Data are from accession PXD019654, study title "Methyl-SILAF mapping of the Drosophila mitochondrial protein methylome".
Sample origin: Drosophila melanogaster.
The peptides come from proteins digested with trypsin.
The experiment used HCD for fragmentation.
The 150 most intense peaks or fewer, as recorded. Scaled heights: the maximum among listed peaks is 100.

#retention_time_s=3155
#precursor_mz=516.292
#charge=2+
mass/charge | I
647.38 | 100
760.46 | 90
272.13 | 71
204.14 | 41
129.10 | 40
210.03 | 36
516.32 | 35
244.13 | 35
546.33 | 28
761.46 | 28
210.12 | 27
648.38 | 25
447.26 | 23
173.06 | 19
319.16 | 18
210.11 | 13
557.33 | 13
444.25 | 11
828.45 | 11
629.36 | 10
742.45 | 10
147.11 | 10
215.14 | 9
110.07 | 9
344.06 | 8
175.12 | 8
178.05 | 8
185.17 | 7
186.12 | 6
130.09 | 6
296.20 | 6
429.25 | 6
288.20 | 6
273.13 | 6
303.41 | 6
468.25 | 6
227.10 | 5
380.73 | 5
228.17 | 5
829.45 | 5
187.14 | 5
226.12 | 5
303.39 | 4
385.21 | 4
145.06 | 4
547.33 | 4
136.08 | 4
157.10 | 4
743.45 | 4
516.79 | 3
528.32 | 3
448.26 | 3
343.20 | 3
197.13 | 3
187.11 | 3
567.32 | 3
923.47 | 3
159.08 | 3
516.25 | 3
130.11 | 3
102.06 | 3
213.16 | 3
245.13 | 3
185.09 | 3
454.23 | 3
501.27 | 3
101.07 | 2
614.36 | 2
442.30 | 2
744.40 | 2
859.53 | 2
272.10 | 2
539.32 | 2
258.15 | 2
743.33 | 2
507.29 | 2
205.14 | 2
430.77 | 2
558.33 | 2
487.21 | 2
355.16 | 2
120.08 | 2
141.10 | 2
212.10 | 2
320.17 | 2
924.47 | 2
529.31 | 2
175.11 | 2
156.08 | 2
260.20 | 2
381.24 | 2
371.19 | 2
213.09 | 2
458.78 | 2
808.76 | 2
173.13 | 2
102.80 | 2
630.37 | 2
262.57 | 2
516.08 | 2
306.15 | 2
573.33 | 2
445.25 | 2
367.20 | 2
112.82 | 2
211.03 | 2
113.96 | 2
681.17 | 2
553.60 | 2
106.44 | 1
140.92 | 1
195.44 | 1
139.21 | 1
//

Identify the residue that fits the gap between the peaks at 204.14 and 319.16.
Difference 115.02, in line with aspartate (D) (residue mass 115.03).

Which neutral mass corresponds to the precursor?
M = (m/z − 1.00728) × 2 = 1030.569 Da.

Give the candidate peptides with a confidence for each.
DGVITVKDGK
Reliability: 99%
Lower-ranked matches: -

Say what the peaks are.
m/z 147.11: y1
m/z 204.14: y2
m/z 319.16: y3
m/z 447.26: y4
m/z 546.33: y5
m/z 647.38: y6
m/z 760.46: y7
m/z 380.73: y7^2
m/z 859.53: y8
m/z 458.78: y9^2
m/z 173.06: b2
m/z 272.13: b3
m/z 385.21: b4
m/z 828.45: b8
m/z 129.10: y1-H2O
m/z 130.09: y1-NH3
m/z 186.12: y2-H2O
m/z 187.11: y2-NH3
m/z 429.25: y4-H2O
m/z 528.32: y5-H2O
m/z 629.36: y6-H2O
m/z 742.45: y7-H2O
m/z 367.20: b4-H2O
m/z 468.25: b5-H2O
m/z 567.32: b6-H2O
m/z 145.06: a2
m/z 244.13: a3
m/z 507.29: precursor-H2O^2
m/z 157.10: GV internal
m/z 185.17: VI-CO internal
m/z 187.14: IT-CO internal
m/z 197.13: IT-H2O internal
m/z 213.16: VI internal
m/z 215.14: IT internal
m/z 228.17: VK internal
m/z 343.20: VKD internal
m/z 442.30: ITVK internal
m/z 444.25: TVKD internal
m/z 130.11: y1-H2O isotope
m/z 205.14: y2 isotope
m/z 245.13: a3 isotope
m/z 273.13: b3 isotope
m/z 320.17: y3 isotope
m/z 381.24: y7^2 isotope
m/z 445.25: TVKD internal isotope
m/z 448.26: y4 isotope
m/z 547.33: y5 isotope
m/z 630.37: y6-H2O isotope
m/z 648.38: y6 isotope
m/z 743.45: y7-H2O isotope
m/z 761.46: y7 isotope
m/z 829.45: b8 isotope

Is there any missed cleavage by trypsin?
Yes, 1; the enzyme did not cut after K7.

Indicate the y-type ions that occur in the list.
y1, y2, y3, y4, y5, y6, y7, y8 and y9.

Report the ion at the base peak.
The peak at m/z 647.38 is y6: the last 6 residues (TVKDGK), charge 1+.